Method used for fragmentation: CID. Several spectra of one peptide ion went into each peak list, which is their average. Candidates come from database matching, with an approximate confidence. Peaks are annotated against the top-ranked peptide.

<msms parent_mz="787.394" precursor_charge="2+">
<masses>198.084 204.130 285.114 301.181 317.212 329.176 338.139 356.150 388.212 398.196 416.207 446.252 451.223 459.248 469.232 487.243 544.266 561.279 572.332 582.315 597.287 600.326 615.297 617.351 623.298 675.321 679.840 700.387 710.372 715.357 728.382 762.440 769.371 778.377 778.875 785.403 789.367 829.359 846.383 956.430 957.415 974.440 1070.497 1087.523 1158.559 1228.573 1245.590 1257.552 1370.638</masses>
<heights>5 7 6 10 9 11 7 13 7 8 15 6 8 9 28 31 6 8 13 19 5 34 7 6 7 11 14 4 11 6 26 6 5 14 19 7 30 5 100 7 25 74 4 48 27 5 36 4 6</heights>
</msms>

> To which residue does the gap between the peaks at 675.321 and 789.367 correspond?
Taking the difference yields 114.046, in agreement with asparagine (N), residue mass 114.043.

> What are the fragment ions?
846.383 [y8]; 974.440 [y9]; 1087.523 [y10]; 1245.590 [y12]; 600.326 [b7]; 487.243 [b6]; 789.367 [y7]; 469.232 [b6-H2O]; 1158.559 [y11]; 728.382 [b8]; 957.415 [y9-NH3]; 582.315 [b7-H2O]; 778.875 [precursor-NH3++]; 416.207 [b5]; 778.377 [precursor-H2O++]; 679.840 [y13++]; 572.332 [a7]; 710.372 [b8-H2O]; 675.321 [y6]; 329.176 [b4]; 301.181 [a4]; 317.212 [y3]; 459.248 [a6]; 561.279 [y5]; 398.196 [b5-H2O]; 623.298 [y12++]; 785.403 [b9]; 388.212 [a5]; 204.130 [y2]; 956.430 [y9-H2O]; 715.357 [y14++]; 446.252 [y4]; 544.266 [y10++]; 1370.638 [b14]; 198.084 [b3-H2O]; 1228.573 [y12-NH3]; 829.359 [y8-NH3]; 1257.552 [b13]; 1070.497 [y10-NH3]; 700.387 [a8]

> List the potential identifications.
#1 GSALSALQGNNDEIGK | 0.99

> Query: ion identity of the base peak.
That peak, m/z 846.383, is y8: the last 8 residues (GNNDEIGK), charge 1+.

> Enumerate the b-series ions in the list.
b4, b5, b6, b7, b8, b9, b13 and b14.

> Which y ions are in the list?
y2, y3, y4, y5, y6, y7, y8, y9, y10, y11, y12, y13 and y14.

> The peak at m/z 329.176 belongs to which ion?
That peak, m/z 329.176, is b4: the first 4 residues (GSAL), charge 1+.